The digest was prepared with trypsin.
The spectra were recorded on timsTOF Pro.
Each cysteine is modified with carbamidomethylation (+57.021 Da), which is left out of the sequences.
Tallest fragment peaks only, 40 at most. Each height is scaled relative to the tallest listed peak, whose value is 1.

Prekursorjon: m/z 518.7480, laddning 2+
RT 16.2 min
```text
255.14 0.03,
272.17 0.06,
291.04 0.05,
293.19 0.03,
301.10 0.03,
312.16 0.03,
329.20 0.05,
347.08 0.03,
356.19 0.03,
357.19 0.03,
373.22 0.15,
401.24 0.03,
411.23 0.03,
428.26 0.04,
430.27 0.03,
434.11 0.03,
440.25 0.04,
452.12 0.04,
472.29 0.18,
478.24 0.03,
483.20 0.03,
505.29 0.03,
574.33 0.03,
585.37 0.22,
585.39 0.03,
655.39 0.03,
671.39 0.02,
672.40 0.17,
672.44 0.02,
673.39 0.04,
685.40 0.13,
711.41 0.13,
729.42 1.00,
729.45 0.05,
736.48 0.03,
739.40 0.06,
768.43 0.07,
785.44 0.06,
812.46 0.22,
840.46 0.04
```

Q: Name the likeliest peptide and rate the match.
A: CM(ox)GSLVTPR
Probability correct: 99%

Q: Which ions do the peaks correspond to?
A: 272.17: y2, 293.19: y5++, 301.10: b3-CH4SO, 347.08: b3-H2O, 356.19: y3-NH3, 373.22: y3, 401.24: internal-SLVT, 434.11: b4-H2O, 452.12: b4, 472.29: y4, 585.37: y5, 672.40: y6, 711.41: y7-H2O, 729.42: y7, 812.46: y8-CH4SO

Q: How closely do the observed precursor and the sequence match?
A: Against the calculated m/z of 518.7493, the error is -2.6 ppm.